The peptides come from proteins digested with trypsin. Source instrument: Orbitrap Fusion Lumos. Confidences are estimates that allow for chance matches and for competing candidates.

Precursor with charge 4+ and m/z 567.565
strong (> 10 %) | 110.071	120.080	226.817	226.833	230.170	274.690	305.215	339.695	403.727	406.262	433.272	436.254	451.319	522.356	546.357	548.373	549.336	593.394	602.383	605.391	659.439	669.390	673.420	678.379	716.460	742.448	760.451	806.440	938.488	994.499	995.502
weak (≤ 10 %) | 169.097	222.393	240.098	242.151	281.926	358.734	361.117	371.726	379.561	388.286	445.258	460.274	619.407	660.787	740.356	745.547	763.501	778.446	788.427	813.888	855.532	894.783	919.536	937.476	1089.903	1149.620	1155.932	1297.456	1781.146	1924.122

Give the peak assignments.
y1 at 451.32, y3 at 669.39, y4^2 at 403.73, y5 at 919.54, y5^2 at 460.27, b1 at 433.27, b2 at 546.36, b3 at 659.44, y3-64 at 605.39, y4-64 at 742.45, y5-64 at 855.53, int DNM at 361.12, imm(H) at 110.07, intact tag at 305.22

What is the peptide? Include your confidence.
[TMTpro]-QLLTDNMDILHAM[Oxidation]K[TMTpro], probability 95%
Apparently also in the isolation window: [TMTpro]-MLEQMGIAAK[TMTpro]/3 at m/z 567.33, with y2 at 522.36, b2 at 549.34, y3 at 593.39, b3 at 678.38, y5 at 763.50, b4 at 806.44, b5 at 937.48, b6 at 994.50